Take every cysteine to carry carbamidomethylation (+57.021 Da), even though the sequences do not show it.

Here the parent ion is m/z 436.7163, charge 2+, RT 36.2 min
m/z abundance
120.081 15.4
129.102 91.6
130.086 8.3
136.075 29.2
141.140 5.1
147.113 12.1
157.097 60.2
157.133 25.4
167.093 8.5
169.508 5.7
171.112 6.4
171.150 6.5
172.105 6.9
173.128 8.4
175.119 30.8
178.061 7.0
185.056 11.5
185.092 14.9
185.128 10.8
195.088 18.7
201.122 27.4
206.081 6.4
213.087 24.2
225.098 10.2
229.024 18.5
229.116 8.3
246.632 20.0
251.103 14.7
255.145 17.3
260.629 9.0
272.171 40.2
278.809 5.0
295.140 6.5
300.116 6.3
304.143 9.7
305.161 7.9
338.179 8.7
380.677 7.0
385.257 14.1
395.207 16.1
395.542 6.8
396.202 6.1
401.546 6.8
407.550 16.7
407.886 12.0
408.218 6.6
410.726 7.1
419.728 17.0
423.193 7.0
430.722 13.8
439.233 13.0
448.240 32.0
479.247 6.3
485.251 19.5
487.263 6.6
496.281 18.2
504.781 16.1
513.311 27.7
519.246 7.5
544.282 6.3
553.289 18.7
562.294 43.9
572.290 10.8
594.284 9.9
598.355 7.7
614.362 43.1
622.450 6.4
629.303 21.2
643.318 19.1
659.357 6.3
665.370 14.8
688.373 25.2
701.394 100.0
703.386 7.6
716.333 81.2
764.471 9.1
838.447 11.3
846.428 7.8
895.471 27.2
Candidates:
1) GVSGSYFR, secure
PTMs: none; Elemental formula: C39H57N11O12; Calculated monoisotopic mass: 871.4188 Da; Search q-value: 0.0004; Protein match: Arf-GAP with Rho-GAP domain, ANK repeat and PH domain-containing protein 2 (ARAP2, Q8WZ64); Position in protein: 298-305; Taxon: Homo sapiens
Peak assignments: 175.12: y1; 485.25: y3; 629.30: y5; 716.33: y6; 157.10: b2; 305.16: y2-NH3; 129.10: a2; 120.08: Imm-F; 136.08: Imm-Y
Further peaks fit a co-eluting peptide: SPDLGHSTQIPR/3 at m/z 436.56, with 185.09: b2; 272.17: y2; 385.26: y3; 513.31: y4; 614.36: y5; 701.39: y6; 838.45: y7; 895.47: y8

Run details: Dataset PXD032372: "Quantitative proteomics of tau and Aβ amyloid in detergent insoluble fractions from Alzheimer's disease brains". The sample is from Homo sapiens. Experimental condition: material: frontal cortex; clinical group: Alzheimer's disease. Protease for the digest: trypsin. Peptides were fragmented with HCD and the spectra were recorded on Orbitrap Eclipse.